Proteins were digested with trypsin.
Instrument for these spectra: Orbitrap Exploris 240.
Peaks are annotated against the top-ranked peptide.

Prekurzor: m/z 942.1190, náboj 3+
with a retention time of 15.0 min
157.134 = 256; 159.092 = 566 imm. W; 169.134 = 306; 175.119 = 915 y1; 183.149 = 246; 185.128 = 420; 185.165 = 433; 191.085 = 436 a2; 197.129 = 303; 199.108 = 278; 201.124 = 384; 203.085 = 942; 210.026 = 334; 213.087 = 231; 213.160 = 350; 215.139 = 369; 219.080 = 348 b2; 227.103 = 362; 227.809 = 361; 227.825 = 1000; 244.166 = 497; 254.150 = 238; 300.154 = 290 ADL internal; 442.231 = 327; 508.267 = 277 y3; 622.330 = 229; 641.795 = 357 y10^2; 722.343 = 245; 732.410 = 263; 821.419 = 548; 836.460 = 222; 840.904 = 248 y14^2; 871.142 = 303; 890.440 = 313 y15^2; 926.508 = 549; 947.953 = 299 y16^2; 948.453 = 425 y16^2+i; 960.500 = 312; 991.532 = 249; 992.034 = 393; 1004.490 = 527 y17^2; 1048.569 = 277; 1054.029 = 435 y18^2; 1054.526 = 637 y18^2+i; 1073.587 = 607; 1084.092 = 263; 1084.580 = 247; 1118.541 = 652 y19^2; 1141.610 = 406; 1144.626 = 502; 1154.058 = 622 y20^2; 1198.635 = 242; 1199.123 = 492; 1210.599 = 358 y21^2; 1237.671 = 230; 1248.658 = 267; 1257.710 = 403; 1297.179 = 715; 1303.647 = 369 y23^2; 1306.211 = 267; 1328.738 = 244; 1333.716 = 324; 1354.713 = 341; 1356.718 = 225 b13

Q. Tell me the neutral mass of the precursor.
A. Using (m/z − 1.00728) × 3, the mass is 2823.335 Da.

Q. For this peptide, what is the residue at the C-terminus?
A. R (arginine).

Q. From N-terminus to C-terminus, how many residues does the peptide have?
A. 25 residues.

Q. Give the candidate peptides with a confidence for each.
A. SMADLAEVLDVIVADDTETRGDFWR - secure, 99%

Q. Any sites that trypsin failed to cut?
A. 1, located after R20.

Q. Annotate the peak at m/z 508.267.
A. The peak at m/z 508.267 is assigned to y3, which represents the last 3 residues (FWR), charge 1+.